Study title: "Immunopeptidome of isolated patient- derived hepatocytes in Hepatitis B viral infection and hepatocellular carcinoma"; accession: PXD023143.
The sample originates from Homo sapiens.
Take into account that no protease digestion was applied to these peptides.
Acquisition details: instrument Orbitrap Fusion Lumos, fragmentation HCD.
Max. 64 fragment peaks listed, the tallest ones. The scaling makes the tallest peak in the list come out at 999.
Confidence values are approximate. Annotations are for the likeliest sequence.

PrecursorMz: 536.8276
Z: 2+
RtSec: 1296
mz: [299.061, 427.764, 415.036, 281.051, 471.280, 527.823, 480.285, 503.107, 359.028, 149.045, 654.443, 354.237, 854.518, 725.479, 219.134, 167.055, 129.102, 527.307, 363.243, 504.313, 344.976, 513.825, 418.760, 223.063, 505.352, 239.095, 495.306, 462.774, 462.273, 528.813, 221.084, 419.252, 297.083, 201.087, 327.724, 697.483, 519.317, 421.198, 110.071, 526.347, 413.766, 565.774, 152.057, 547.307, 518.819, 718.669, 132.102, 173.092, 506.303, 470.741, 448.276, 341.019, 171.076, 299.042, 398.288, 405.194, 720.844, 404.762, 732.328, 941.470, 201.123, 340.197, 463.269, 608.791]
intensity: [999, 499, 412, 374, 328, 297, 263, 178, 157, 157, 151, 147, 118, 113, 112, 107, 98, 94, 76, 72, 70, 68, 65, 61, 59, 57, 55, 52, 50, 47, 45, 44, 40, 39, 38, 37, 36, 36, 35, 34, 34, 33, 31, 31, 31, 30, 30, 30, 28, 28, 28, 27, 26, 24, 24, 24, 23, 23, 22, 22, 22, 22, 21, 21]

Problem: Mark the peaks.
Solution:
mz,ion
132.102,y1
219.134,y2
547.307,y5
398.288,b3
526.347,b4
654.443,b5
327.724,b5++
725.479,b6
363.243,b6++
854.518,b7
427.764,b7++
471.280,b8++
201.123,y2-H2O
354.237,b6-H2O++
418.760,b7-H2O++
419.252,b7-NH3++
462.273,b8-H2O++
697.483,a6
527.823,prec-H2O++
462.774,b8-H2O++ M+1

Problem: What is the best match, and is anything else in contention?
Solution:
  RLKQKAESL - very strong

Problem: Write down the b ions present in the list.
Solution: b3, b4, b5, b6, b7 and b8.

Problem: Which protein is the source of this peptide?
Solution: DnaJ homolog subfamily C member 18 (DNAJC18, Q9H819), residues 332 to 340.